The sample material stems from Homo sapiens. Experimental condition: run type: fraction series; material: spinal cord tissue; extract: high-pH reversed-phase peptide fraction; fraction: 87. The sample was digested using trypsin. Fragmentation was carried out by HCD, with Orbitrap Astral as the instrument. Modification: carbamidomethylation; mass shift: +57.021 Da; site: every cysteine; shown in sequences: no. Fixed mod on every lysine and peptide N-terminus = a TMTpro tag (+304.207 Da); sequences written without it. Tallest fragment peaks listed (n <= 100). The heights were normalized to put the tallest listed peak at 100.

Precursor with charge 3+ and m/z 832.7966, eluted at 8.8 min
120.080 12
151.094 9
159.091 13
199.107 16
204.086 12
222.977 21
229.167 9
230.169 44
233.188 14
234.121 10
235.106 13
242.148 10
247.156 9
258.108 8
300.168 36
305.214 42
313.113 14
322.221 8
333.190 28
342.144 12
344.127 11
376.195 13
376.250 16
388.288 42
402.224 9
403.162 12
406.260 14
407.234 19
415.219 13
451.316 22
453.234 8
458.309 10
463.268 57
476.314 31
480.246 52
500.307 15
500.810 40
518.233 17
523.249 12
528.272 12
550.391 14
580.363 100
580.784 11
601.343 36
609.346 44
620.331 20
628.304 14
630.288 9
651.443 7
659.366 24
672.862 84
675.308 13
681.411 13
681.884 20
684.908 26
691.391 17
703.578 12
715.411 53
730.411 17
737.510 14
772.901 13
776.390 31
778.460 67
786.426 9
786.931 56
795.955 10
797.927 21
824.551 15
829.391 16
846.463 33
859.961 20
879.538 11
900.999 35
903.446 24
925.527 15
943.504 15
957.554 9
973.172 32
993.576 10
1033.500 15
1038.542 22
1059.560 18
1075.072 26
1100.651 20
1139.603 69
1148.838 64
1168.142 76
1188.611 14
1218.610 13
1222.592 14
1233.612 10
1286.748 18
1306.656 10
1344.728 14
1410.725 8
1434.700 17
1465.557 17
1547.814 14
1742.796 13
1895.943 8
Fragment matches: [(120.08, "immonium F"), (305.21, "whole tag"), (451.32, "y1+"), (463.27, "y5++"), (500.31, "b3++"), (580.36, "y2+"), (672.86, "b6++"), (681.41, "y3+"), (737.51, "b1+"), (778.46, "y4+"), (786.43, "b8++"), (859.96, "b9++"), (925.53, "y5+"), (1100.65, "b4+"), (1344.73, "b6+")]
Interpretation: KFDTDELNFPTEK (confidence 99%)
Modified residues: only the fixed ones
Chemical formula: C95[13C]21H181N19[15N]6O34
Theoretical neutral mass: 2495.3729 Da
Mass error: -2.0 ppm
Share of listed intensity explained: 23%
Bond coverage: 9 of 12
Protein's organism: Homo sapiens
Observed mass: 2495.368 Da